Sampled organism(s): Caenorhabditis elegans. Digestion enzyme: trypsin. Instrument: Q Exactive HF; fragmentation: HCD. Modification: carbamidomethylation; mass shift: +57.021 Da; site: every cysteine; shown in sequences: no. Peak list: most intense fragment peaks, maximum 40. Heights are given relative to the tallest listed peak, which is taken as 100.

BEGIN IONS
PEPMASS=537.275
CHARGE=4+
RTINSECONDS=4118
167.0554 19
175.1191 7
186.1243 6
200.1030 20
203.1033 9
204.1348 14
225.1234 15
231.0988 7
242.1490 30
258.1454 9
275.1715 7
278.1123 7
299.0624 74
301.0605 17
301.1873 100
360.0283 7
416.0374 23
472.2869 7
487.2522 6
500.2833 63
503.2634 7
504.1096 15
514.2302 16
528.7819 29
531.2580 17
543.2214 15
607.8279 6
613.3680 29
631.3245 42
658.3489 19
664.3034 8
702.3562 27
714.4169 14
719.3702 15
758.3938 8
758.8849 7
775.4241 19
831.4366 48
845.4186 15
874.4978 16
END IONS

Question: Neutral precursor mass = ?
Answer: 2145.071 Da, from (m/z − 1.00728) × 4.

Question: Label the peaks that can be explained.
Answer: b4 at 500.2833, b5 at 631.3245, y5 at 613.3680, b6 at 702.3562, y11^2 at 658.3489, b9^2 at 531.2580, y6 at 714.4169, y2-NH3 at 258.1454, y13^2 at 758.3938, a4 at 472.2869, y2 at 275.1715, b3^2 at 186.1243, y10^2 at 607.8279

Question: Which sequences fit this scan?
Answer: IRTEMAETENEKTPLQQK, 99%

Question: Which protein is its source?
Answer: Calcium-transporting ATPase (sca-1, G5EEK8), residues 237 to 254.